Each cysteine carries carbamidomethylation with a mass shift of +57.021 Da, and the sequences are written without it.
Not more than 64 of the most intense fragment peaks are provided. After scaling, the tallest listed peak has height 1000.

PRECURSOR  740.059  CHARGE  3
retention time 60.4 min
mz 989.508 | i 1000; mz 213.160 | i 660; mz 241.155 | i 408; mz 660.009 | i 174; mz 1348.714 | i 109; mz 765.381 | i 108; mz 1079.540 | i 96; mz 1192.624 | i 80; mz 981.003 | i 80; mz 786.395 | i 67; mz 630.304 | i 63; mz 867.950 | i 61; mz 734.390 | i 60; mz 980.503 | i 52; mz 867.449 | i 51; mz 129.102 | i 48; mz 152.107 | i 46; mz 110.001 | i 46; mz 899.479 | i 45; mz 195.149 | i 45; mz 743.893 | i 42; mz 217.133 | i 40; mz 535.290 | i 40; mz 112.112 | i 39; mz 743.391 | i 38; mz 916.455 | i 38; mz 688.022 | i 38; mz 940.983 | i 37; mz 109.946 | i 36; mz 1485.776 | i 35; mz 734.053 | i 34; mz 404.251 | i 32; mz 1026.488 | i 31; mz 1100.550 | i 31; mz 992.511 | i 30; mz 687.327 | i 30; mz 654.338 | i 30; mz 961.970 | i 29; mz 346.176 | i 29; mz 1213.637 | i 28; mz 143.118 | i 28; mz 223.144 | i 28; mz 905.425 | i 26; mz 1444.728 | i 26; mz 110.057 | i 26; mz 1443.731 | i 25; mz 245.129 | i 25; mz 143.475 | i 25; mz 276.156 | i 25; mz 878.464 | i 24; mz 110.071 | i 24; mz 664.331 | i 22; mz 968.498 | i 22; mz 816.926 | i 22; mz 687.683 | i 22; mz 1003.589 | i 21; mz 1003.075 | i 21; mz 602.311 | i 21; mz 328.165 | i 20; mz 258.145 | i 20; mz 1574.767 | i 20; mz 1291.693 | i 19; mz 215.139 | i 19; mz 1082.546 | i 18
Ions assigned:
- 276.156: y2
- 404.251: y3
- 535.290: y4
- 664.331: y5
- 765.381: y6
- 878.464: y7
- 992.511: y8
- 1079.540: y9
- 1192.624: y10
- 1291.693: y11
- 1348.714: y12
- 1485.776: y13
- 743.391: y13++
- 816.926: y14++
- 867.449: y15++
- 940.983: y16++
- 989.508: y17++
- 660.009: y17+++
- 241.155: b2
- 129.102: y1-H2O
- 258.145: y2-H2O
- 980.503: y17-H2O++
- 981.003: y17-NH3++
- 223.144: b2-H2O
- 112.112: a1
- 213.160: a2
- 734.053: parent-H2O+++
- 215.139: int IT
- 217.133: int PF-CO
- 245.129: int PF
- 328.165: int TPF-H2O
- 346.176: int TPF
- 630.304: int PFTFH
- 687.327: int PFTFHG
- 110.071: immonium H
- 734.390: parent-H2O+++ M+1
- 743.893: y13++ M+1
- 867.950: y15++ M+1
Best match: [+26.0157]-ITPFTFHGVISNITEMKEK
Confidence: probable
Runners-up: nothing close
PTMs: an acetaldehyde adduct on the N-terminus
Bond coverage: 16 of 18
Residues the ladder does not order: I1-T2, E18-K19

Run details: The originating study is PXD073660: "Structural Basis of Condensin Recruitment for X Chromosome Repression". Sample: Caenorhabditis elegans. The study asks how the C. elegans dosage compensation condensin IDC is recruited to the X chromosomes and identifies SDC-3 as an adaptor binding the DPY-27 elbow. Purified recombinant condensin IDC subcomplexes and SDC-3 fragments were cross-linked with BS3 and analysed by cross-linking mass spectrometry to support cryo-EM structural modelling. Recorded for this sample: treatment: BS3 cross-linking; dose: 0.5 mM BS3; extract: in-gel trypsin digest of cross-linked bands. The digesting enzyme was trypsin. Mass spectrometer: Orbitrap Ascend.